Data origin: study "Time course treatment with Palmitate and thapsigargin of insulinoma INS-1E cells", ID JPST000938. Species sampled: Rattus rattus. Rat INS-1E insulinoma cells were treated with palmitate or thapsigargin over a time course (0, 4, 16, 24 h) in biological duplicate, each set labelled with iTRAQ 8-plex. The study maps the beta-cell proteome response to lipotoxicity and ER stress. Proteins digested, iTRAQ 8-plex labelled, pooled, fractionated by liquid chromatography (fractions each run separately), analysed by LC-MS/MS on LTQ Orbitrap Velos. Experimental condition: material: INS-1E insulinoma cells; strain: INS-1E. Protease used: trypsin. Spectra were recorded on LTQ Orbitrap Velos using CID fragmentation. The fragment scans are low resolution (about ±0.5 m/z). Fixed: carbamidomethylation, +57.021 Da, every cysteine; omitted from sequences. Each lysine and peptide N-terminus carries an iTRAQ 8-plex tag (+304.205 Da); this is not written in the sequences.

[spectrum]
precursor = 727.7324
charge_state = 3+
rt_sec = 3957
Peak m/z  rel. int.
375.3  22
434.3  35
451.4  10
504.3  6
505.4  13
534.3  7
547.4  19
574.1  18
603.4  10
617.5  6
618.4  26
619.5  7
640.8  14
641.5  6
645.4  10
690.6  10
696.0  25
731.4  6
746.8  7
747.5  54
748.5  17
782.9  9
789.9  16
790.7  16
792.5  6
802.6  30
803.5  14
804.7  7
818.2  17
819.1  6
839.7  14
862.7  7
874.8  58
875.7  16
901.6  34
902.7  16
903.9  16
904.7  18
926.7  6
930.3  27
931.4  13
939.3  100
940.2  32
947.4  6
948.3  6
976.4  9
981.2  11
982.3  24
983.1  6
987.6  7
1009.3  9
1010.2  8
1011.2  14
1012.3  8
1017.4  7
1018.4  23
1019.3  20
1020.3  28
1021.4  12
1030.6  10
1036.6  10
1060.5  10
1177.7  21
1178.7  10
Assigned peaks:
375.3,y(3) +SLR
504.3,y(4) +E
603.4,y(5) +V
731.4,y(6) +Q
802.6,y(7) +A
901.6,y(8) +V
451.4,y(8)++
1030.6,y(9) +E
1177.7,y(10) +F
818.2,y(14)++
874.8,y(15)++ +I
434.3,b(1) +E
547.4,b(2) +I
618.4,b(3) +A
747.5,b(4) +E
640.8,b(8)++
690.6,b(9)++ +V
789.9,b(11)++ +AQ
839.7,b(12)++ +V
987.6,b(6)-NH3
619.5,b(3) isotope
748.5,b(4) isotope
803.5,y(7) isotope
902.7,y(8) isotope
1178.7,y(10) isotope
Rank 1: EIAETRFEVAQVESLR 99%
Calculated monoisotopic mass: 2180.1744 Da
Mass error: +0.4 ppm
Matched intensity: 45%
Backbone bonds with an ion: 12 of 15
Protein: Nucleoprotein TPR (Tpr, F1MA98)
Position in protein: 1208-1223
Observed mass: 2180.175 Da